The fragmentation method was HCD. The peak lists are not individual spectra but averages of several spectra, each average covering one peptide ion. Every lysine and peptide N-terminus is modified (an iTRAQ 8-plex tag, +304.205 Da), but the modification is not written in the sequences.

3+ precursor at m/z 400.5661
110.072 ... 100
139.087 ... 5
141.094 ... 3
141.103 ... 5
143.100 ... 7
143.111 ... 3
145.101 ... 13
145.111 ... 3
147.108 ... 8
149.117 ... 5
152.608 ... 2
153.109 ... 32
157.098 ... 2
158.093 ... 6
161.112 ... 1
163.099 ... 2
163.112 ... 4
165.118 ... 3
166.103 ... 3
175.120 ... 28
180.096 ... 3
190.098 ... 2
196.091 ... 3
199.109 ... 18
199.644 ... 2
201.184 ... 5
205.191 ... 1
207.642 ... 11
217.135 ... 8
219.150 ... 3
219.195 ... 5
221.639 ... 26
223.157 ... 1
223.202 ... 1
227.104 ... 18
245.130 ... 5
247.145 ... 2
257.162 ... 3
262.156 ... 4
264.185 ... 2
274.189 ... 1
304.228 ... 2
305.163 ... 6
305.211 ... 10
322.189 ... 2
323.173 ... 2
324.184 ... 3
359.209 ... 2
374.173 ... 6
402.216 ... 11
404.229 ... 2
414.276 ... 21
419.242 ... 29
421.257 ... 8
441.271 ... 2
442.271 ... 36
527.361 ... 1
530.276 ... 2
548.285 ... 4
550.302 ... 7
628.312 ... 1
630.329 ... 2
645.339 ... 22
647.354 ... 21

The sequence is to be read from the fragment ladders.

Precursor neutral mass is 1198.676 Da (m/z 400.5661, charge state 3+).

Series: y; read from: C-terminus; start: water plus a proton (19.018):
y1 175.120: +156.102 = R
y2 322.189: +147.069 = F
y3 419.242: +97.053 = P
y4 548.285: +129.043 = E
y5 645.339: +97.054 = P
Difference between MH+ and the last y ion: 554.34 = a gap (could be H + L/I, after taking off the terminal +304.21, in either order)

Combined: <554.34>PEPFR. These steps give only the mass of each gap.

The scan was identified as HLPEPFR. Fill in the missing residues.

[iTRAQ8plex]-HL weighs 554.348, for the gap of 554.34.
The peptide's calculated mass is 1198.677 Da.

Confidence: near certain, 99%
Annotation:
ion	m/z
immonium H	110.072
y1-NH3	158.093
y1	175.120
internal PE-CO	199.109
internal PF-CO	217.135
b1 2+	221.639
internal PE	227.104
internal PF	245.130
y2-NH3	305.163
whole tag	305.211
y2	322.189
y5 2+	323.173
internal EPF	374.173
y3-NH3	402.216
a1	414.276
y3	419.242
b1	442.271
a2	527.361
y4-H2O	530.276
y4	548.285
y5-NH3	628.312
y5	645.339